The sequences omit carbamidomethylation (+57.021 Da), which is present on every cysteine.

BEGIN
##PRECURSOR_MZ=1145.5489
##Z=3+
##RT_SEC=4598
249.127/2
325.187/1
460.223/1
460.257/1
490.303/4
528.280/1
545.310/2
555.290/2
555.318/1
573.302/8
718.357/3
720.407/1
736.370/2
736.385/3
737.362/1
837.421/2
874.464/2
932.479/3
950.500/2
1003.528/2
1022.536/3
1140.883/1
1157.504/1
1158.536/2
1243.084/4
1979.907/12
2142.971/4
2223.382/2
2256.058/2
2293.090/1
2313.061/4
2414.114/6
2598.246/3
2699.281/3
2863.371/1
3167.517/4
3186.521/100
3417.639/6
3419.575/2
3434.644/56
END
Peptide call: TFPNLYTLATGLYPESHGIVCNSMYDPVFK
Estimated confidence: strong
Modified residues: only the fixed ones; Formula: C158H232N36O46S2; Precursor error: -3.3 ppm; Cleavages seen: 12 of 29; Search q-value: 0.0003; Measured neutral mass: 3433.625 Da
Explained peaks: y4 = 490.303 | y17 = 1979.907 | y18 +Y = 2142.971 | y19 +L = 2256.058 | y20 +G = 2313.061 | y21 +T = 2414.114 | y22 2+ +A = 1243.084 | y23 +L = 2598.246 | y24 +T = 2699.281 | y28 = 3186.521 | b2 +TF = 249.127 | b4 +PN = 460.223 | b5 +L = 573.302 | b6 +Y = 736.370 | b7 +T = 837.421 | b8 +L = 950.500 | b5-H2O = 555.290 | b6-H2O = 718.357 | b8-H2O = 932.479 | b9-H2O = 1003.528 | a5 = 545.310 | p = 3434.644 | PNL internal = 325.187

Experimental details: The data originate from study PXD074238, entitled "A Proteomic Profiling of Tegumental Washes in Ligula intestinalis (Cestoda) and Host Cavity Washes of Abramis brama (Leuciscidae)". Experimental condition: extract: PBS wash with protease inhibitors. The protease used was trypsin. Instrument = timsTOF Pro.